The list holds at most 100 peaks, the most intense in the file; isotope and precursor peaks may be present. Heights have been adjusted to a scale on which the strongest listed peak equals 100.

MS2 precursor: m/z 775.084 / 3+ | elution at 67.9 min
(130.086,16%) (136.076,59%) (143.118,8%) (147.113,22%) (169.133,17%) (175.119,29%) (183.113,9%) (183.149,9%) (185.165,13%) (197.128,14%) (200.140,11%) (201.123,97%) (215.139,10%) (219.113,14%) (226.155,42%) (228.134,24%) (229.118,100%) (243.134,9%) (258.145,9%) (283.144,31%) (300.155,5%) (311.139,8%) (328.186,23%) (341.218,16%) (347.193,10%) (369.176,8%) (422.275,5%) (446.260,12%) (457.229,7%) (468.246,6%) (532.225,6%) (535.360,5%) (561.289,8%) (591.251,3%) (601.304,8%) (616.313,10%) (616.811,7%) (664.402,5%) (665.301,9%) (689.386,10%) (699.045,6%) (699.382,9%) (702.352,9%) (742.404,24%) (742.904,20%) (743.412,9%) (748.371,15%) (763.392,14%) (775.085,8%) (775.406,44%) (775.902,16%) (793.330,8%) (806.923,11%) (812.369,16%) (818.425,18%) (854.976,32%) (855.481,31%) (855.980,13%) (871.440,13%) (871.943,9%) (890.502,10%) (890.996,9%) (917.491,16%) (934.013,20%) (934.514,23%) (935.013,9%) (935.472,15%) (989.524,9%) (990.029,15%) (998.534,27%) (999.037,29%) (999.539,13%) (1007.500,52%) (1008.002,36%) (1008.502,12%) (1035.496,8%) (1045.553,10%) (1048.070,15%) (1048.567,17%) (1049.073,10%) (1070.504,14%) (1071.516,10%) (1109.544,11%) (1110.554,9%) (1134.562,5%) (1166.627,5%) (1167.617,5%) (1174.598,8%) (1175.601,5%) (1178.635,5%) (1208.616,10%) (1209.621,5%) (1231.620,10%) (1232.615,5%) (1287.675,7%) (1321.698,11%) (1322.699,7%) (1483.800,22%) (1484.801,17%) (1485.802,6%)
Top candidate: DLVESAPKPVLEQVEKDVAEK
Reliability: firm
PTMs: none; Molecular formula: C102H171N25O36; Theoretical neutral mass: 2322.2319 Da; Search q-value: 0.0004; Observed mass: 2322.230 Da; Order not fixed by the main ion series: D1-L2, P7-K8, P9-V10, A19-E20
Marked peaks: 147.113: y1, 347.193: y3, 446.260: y4, 561.289: y5, 689.386: y6, 818.425: y7, 917.491: y8, 1045.553: y9, 1174.598: y10, 1287.675: y11, 1483.800: y13, 742.404: y13(2+), 854.976: y15(2+), 890.502: y16(2+), 934.013: y17(2+), 998.534: y18(2+), 1048.070: y19(2+), 699.045: y19(3+), 229.118: b2, 328.186: b3, 457.229: b4, 130.086: y1-17, 258.145: y2-18, 989.524: y18-18(2+), 990.029: y18-17(2+), 201.123: a2, 775.085: precursor(3+), 169.133: internal-PV-28, 197.128: internal-PV, 200.140: internal-QV-28, 215.139: internal-LE-28, 226.155: internal-PK, 228.134: internal-QV, 243.134: internal-LE, 300.155: internal-VAE, 422.275: internal-PKPV, 535.360: internal-PKPVL, 664.402: internal-PKPVLE, 699.382: y19(3+)+i, 742.904: y13(2+)+i, 743.412: y13(2+)+2i, 855.481: y15(2+)+i, 855.980: y15(2+)+2i, 934.514: y17(2+)+i, 935.013: y17(2+)+2i, 999.037: y18(2+)+i, 999.539: y18(2+)+2i, 1048.567: y19(2+)+i, 1049.073: y19(2+)+2i, 1175.601: y10+i, 1484.801: y13+i, 1485.802: y13+2i

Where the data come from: Ancient dental calculus from individuals at archaeological sites in the Eastern Eurasian steppe was analysed by shotgun proteomics to detect dietary milk proteins. The aim was to date the onset of ruminant and horse dairying across about 5000 years. Experimental condition: organism: Homo sapiens (ancient); material: dental calculus; extract: demineralized, SP3 protein extraction. The protease used was trypsin. The mass spectrometer used for acquisition was Q Exactive.